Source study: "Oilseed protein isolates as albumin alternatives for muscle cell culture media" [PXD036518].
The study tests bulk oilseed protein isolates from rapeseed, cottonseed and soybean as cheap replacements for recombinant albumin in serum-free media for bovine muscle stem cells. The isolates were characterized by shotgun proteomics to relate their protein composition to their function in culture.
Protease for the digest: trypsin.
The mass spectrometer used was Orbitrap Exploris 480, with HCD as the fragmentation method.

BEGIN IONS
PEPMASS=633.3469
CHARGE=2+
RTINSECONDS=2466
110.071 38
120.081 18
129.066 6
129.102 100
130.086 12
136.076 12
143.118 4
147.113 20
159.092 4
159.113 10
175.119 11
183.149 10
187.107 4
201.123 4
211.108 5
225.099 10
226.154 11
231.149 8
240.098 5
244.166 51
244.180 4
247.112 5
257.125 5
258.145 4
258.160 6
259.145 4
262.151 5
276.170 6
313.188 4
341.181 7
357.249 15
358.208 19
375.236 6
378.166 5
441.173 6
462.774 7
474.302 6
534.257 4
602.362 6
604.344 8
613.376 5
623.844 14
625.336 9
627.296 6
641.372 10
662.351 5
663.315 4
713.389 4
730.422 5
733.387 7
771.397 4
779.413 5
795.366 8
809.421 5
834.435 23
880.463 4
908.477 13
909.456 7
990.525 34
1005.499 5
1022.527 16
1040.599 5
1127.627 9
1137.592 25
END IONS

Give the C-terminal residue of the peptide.
K, that is, lysine.

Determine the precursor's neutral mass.
It comes to 1264.679 Da, via (m/z − 1.00728) × 2.

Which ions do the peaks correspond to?
120.081 imm. F; 129.102 y1-H2O; 130.086 y1-NH3; 147.113 y1; 226.154 y2-H2O; 244.166 y2; 258.145 GVT internal; 258.160 b2-H2O; 259.145 b2-NH3; 276.170 b2; 341.181 y3-NH3; 358.208 y3; 378.166 TEF internal; 604.344 y5; 662.351 b6; 733.387 y6; 809.421 b7; 834.435 y7; 990.525 y9; 1005.499 b9-NH3; 1022.527 b9; 1137.592 y10

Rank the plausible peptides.
- KFGVTEFVNPK, probability 0.99
Further peaks fit a co-eluting peptide: HSESPISGLPIK (2+), giving 225.099 b2; 357.249 y3; 441.173 b4; 795.366 b8; 1040.599 y10; 1127.627 y11